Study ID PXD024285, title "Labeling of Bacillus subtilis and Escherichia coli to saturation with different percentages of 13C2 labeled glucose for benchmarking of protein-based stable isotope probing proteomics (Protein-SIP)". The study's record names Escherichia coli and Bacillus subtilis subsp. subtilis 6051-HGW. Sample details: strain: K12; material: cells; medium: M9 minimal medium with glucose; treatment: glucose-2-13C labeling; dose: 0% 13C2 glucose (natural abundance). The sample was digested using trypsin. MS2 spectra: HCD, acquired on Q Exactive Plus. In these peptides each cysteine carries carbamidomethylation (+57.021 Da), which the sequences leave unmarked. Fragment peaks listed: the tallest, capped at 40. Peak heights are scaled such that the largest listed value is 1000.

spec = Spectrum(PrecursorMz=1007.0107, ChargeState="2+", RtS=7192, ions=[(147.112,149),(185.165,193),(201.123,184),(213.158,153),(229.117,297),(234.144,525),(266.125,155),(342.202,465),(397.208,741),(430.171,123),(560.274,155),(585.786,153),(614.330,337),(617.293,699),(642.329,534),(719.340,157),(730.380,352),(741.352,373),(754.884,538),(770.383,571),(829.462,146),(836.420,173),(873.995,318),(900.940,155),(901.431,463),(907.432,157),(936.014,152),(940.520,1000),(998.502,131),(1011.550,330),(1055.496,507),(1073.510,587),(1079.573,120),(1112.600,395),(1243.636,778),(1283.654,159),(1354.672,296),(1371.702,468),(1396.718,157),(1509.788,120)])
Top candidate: LVEYHQMTAPLIGYYSK
Probability correct: 99%
Other contenders: none
PTMs: none | Elemental formula: C94H141N21O26S | Monoisotopic mass: 2012.0077 Da | Precursor error: -0.4 ppm | Matched intensity: 89% | Cleavages seen: 15 of 16 | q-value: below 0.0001 | Measured neutral mass: 2012.007 Da
Ions assigned:
ion	m/z
y8	940.52
y11	1243.64
y3	397.21
y5	617.29
b9	1073.51
b6	770.38
y13++	754.88
b5	642.33
y2	234.14
b9-H2O	1055.50
y12	1371.70
b3	342.20
b7	901.43
y10	1112.60
y6	730.38
a5	614.33
y9	1011.55
VE internal	229.12
y12-NH3	1354.67
a2	185.17
VE-CO internal	201.12
y14++	836.42
b11	1283.65
b12	1396.72
HQ internal	266.13
y4	560.27
y15++	900.94
b2	213.16
b10++	585.79
y1	147.11
parent-NH3++	998.50
EYH internal	430.17